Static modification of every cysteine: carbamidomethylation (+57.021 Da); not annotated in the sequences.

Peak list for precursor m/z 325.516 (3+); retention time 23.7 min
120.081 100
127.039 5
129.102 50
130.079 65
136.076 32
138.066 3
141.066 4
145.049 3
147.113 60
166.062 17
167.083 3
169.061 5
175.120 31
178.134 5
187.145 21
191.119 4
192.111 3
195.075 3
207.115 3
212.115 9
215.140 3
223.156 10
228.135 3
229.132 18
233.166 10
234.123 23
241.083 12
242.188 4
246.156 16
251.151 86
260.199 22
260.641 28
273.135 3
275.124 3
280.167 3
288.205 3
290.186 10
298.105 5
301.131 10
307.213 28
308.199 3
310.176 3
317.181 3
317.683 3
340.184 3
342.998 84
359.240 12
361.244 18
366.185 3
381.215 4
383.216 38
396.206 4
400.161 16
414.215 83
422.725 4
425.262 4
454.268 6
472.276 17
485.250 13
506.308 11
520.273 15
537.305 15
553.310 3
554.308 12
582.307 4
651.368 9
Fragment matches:
m/z 251.151: b2
m/z 414.215: b3
m/z 147.113: y1
m/z 129.102: y1-H2O
m/z 136.076: imm Y
m/z 234.123: b4-H2O(2+)
m/z 260.199: y2
m/z 361.244: y3
m/z 472.276: y4-H2O
m/z 485.250: b4
m/z 223.156: a2
m/z 396.206: b3-H2O
m/z 242.188: y2-H2O
Best hit: LHYAETLK, 99%
Calculated monoisotopic mass: 973.5233 Da; Intensity explained: 38%; Bond coverage: 6 of 7; Protein's organism: Brucella abortus; Order taken from the database: L1-H2

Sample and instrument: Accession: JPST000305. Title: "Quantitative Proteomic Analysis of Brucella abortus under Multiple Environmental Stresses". Material from Brucella abortus was analysed. Experimental condition: strain: 104-M; material: cells. Proteins were subjected to digestion with trypsin. Instrument = Q Exactive.